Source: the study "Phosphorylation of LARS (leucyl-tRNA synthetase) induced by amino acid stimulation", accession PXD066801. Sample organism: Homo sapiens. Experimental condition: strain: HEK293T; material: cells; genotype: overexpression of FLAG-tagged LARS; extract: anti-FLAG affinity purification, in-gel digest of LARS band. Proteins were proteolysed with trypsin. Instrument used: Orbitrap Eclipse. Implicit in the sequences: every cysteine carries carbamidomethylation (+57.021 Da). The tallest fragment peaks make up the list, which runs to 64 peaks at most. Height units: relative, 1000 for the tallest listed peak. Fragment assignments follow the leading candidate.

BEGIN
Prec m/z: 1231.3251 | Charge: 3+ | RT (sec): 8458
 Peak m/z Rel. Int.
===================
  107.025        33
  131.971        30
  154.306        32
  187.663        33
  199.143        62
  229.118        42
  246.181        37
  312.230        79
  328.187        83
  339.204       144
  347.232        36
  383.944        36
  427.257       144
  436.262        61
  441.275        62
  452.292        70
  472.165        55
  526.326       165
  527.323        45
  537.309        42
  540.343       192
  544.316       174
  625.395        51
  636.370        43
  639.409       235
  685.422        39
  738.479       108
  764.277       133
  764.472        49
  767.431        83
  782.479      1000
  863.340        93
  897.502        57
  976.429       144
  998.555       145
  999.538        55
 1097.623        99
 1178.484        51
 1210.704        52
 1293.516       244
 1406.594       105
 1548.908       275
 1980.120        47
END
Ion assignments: 246.181 y2 +VK | 347.232 y3 +T | 685.422 y6 +PQL | 782.479 y7 +P | 897.502 y8 +D | 998.555 y9 +T | 1097.623 y10 +V | 1210.704 y11 +L | 1548.908 y14 +PLQ | 199.143 b2 +VV | 312.230 b3 +L | 526.326 b5 +VD | 639.409 b6 +L | 738.479 b7 +V | 764.472 y7-18 | 229.118 internal DL | 328.187 internal LVD | 339.204 internal PLQ | 427.257 internal VLVD | 441.275 internal LVDL | 472.165 internal PGDSD | 636.370 internal PPQLTV
Best match: VVLVDLVPGDSDYEVISDDIPLQLVTDPPQLTVK [fairly high]
Calculated monoisotopic mass: 3690.9495 Da
Bond coverage: 14 of 33
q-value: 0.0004
Taxon: Homo sapiens
Stretches of unproven order: V4-D5, P8-I20, P21-Q23, P29-L31, V33-K34